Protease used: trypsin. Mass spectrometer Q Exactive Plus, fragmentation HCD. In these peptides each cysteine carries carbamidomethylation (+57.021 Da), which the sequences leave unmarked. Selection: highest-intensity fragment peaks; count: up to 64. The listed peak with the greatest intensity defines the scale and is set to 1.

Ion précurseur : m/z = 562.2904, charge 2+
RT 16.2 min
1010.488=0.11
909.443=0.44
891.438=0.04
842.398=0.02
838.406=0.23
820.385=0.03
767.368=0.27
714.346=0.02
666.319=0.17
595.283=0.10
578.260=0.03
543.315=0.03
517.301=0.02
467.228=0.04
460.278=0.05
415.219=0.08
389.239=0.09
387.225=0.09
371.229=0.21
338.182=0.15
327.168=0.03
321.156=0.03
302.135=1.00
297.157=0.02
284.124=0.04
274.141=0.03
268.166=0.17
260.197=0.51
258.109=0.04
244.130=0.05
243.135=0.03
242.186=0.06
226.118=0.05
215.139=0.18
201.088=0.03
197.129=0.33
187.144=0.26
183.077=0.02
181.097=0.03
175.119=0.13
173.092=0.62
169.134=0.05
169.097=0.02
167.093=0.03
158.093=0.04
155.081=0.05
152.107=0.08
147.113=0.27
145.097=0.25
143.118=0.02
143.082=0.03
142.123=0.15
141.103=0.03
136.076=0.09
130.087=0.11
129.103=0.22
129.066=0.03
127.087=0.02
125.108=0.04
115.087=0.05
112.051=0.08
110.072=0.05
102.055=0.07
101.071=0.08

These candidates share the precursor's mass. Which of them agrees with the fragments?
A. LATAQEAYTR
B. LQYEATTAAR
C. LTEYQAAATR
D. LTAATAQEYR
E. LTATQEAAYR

The peptide is LTAATAQEYR (D). Per candidate, the matched b and y ions number 4 for A, 2 for B, 4 for C, 10 for D and 7 for E.

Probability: 0.99
What each peak is:
- imm. Q, 101.071
- imm. E, 102.055
- imm. Y, 136.076
- y1-17, 158.093
- y1, 175.119
- a2, 187.144
- b2-18, 197.129
- b2, 215.139
- internal TAA-18, 226.118
- internal TAA, 244.130
- b3-18, 268.166
- y2-17, 321.156
- y2, 338.182
- y3, 467.228
- y4-17, 578.260
- y4, 595.283
- y5, 666.319
- y6, 767.368
- y7, 838.406
- y8-18, 891.438
- y8, 909.443
- y9, 1010.488